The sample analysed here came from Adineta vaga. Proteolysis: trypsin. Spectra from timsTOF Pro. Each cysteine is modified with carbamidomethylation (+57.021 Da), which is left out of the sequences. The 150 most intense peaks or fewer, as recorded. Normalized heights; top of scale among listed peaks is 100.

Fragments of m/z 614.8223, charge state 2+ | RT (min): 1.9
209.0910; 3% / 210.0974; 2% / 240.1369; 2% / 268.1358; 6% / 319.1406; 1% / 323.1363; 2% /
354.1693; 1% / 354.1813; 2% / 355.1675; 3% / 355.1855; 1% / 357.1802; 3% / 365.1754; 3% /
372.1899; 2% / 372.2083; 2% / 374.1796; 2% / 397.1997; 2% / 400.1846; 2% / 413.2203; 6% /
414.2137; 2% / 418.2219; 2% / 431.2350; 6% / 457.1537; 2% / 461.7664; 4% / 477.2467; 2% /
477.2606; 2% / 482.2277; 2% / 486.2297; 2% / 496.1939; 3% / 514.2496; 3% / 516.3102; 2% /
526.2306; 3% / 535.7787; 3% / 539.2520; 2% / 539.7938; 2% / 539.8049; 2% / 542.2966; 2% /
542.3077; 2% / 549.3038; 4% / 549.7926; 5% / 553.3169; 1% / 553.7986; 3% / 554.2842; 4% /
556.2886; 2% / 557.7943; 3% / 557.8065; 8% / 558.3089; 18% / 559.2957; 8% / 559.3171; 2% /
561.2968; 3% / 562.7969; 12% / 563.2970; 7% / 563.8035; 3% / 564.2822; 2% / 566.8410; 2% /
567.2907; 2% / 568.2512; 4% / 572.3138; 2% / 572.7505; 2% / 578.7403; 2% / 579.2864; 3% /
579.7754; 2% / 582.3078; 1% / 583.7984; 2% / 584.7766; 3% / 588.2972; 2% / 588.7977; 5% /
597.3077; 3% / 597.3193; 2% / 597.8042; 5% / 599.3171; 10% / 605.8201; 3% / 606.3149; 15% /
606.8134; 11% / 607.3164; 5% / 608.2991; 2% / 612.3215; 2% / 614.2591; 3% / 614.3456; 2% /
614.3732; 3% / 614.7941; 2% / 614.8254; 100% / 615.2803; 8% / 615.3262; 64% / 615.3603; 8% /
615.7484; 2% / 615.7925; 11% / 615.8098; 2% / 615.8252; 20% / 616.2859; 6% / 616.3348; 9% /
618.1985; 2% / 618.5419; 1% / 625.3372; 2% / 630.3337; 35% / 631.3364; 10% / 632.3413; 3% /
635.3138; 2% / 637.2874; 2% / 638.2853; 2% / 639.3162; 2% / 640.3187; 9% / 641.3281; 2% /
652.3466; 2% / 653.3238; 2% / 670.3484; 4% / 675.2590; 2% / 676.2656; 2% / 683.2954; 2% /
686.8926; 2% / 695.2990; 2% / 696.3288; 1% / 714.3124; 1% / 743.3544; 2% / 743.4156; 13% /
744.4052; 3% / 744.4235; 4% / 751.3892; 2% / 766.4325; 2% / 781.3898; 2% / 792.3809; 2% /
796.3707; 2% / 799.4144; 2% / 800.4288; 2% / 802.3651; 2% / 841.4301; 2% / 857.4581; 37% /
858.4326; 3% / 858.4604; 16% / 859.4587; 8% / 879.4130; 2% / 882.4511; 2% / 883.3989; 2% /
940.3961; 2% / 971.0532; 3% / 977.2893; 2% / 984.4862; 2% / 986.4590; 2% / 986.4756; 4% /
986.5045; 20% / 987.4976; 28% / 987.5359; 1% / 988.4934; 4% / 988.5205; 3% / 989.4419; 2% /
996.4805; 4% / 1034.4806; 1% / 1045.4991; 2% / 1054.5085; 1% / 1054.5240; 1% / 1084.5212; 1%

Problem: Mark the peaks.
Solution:
354.18: b3-H2O
355.17: b3-NH3
357.18: internal ENL
372.19: b3
372.21: y6++
414.21: y3-NH3
431.24: y3
486.23: b4
557.81: y9++
559.30: y4
599.32: b5
605.82: prec-H2O++
606.31: prec-NH3++
606.81: prec-NH3++ isotope
607.32: prec-NH3++ 2nd isotope
614.83: prec++
615.33: prec++ isotope
630.33: y5
631.34: y5 isotope
632.34: y5 2nd isotope
652.35: b6-H2O
653.32: b6-NH3
670.35: b6
743.42: y6
744.42: y6 isotope
781.39: b7-NH3
857.46: y7
858.46: y7 isotope
859.46: y7 2nd isotope
986.50: y8
1054.52: b9

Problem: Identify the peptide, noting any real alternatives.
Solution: {"NKENLAQQQR": "high"}

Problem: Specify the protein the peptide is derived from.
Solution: AAA+ ATPase domain-containing protein (EDS130_LOCUS22732, A0A814SV53, Adineta ricciae), residues 2144 to 2153 (not unique: other genes encoding it, 9).